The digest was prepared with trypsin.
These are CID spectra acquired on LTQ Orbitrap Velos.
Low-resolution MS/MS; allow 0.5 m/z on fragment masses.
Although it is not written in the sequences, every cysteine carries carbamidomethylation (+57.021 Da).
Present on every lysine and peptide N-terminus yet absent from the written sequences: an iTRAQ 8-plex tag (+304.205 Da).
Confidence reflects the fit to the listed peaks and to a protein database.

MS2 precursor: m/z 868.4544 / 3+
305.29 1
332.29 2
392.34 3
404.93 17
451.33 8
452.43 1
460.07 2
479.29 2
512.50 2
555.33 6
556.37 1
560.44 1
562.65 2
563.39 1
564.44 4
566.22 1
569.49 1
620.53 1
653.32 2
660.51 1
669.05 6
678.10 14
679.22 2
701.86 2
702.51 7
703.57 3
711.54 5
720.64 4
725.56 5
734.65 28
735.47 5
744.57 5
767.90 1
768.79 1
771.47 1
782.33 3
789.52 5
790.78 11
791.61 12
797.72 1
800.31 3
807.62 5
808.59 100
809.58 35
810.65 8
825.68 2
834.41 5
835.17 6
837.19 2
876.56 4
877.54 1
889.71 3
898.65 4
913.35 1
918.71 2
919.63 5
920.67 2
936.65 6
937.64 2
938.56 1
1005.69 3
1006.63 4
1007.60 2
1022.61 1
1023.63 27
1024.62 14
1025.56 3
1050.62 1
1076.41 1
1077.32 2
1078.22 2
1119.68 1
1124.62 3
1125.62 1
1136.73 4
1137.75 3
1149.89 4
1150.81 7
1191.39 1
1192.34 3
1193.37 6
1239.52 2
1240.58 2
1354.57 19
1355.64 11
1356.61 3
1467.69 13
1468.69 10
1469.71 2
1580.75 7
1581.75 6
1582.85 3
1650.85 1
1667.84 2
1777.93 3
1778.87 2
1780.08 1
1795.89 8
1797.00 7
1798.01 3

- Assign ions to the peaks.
  b1 392.34, y4++ 404.93, y1 451.33, y1 13C 452.43, b2 555.33, b2 13C 556.37, y2 564.44, b9-H2O++ 669.05, b9++ 678.10, b3 702.51, b3 13C 703.57, y3 711.54, b10-H2O++ 725.56, b10++ 734.65, b4 789.52, b11++ or y11++ 790.78, y4 808.59, y4 13C 809.58, b12++ 834.41, b5 876.56, b5 13C 877.54, b13++ 898.65, y5-NH3 919.63, y5-NH3 13C 920.67, y5 936.65, y5 13C 937.64, y6 1023.63, y6 13C 1024.62, b16++ 1077.32, b7 1124.62, b7 13C 1125.62, y7 1136.73, y7 13C 1137.75, b9 1354.57, b9 13C 1355.64, b10 1467.69, b10 13C 1468.69, b13-H2O 1777.93, b13-H2O 13C 1778.87, b13 1795.89

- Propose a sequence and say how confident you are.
  SYFSSFTDDIISQPM[+15.9949]LK
Certainty: near certain

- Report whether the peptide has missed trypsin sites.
  No.